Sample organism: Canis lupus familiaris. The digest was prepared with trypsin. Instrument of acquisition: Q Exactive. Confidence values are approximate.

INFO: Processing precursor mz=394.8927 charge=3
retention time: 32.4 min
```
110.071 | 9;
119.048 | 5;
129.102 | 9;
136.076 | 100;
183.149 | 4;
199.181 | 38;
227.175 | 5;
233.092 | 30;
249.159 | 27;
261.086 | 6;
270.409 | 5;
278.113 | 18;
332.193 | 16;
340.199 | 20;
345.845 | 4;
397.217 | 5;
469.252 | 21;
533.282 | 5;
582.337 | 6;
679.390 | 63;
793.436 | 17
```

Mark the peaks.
[(110.071, "immonium H"), (129.102, "y1-H2O"), (136.076, "immonium Y"), (199.181, "a2"), (227.175, "b2"), (278.113, "int YN"), (332.193, "y3"), (340.199, "y6²⁺"), (397.217, "y7²⁺"), (469.252, "y4"), (533.282, "int PLHGQ"), (582.337, "y5"), (679.390, "y6"), (793.436, "y7")]

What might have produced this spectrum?
#1 ILYNPLHGQK, 99%

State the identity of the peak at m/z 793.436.
mz=793.436; ion=y7; description=the last 7 residues (NPLHGQK), charge 1+

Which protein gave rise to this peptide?
CCN family member 1 (CCN1, A0A8C0NHR9), residues 219 to 228.

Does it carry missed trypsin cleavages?
No missed cleavages.

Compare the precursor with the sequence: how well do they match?
That is an error of +0.5 ppm, since the calculated m/z is 394.8925.